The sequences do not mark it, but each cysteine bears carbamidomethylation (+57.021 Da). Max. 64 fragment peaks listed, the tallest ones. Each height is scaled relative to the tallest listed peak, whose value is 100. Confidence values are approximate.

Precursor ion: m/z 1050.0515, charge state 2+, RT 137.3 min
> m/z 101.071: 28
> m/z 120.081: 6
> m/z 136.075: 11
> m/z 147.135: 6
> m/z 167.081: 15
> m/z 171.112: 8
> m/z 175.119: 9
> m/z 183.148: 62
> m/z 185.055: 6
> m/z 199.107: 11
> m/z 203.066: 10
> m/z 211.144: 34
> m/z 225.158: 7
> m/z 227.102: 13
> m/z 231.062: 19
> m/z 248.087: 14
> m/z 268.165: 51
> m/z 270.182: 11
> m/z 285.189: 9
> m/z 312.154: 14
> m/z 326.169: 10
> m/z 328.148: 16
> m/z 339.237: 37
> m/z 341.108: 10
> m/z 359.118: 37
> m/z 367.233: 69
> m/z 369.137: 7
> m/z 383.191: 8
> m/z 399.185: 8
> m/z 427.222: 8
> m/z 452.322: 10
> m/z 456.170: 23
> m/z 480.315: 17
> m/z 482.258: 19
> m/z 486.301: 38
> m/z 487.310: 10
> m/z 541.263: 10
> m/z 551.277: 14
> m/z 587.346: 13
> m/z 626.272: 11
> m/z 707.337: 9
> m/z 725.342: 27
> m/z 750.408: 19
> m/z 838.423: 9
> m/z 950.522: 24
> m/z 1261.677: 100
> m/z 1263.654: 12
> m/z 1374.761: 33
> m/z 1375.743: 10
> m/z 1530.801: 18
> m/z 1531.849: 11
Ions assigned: 175.119 (y1) | 486.301 (y4) | 587.346 (y5) | 750.408 (y6) | 950.522 (y8) | 1261.677 (y11) | 1374.761 (y12) | 231.062 (b2) | 359.118 (b3) | 456.170 (b4) | 626.272 (b6) | 725.342 (b7) | 838.423 (b8) | 341.108 (b3-H2O) | 707.337 (b7-H2O) | 203.066 (a2) | 171.112 (internal IG) | 183.148 (internal PI-CO) | 199.107 (internal TP) | 211.144 (internal PI) | 268.165 (internal PIG) | 270.182 (internal IGV) | 312.154 (internal PVD) | 367.233 (internal PIGV) | 399.185 (internal PVDS) | 480.315 (internal PIGVI) | 101.071 (immonium Q) | 136.075 (immonium Y)
Assignment: DDQPIGVIPVDSIYTPITR
Confidence: 99%
Other candidates: none
PTMs: none | Formula: C94H151N23O31 | Error: -2.9 ppm | Backbone bonds with an ion: 11 of 18 | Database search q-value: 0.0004

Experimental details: Digestion protease: trypsin. The measurements used Q Exactive as the mass spectrometer and HCD for fragmentation.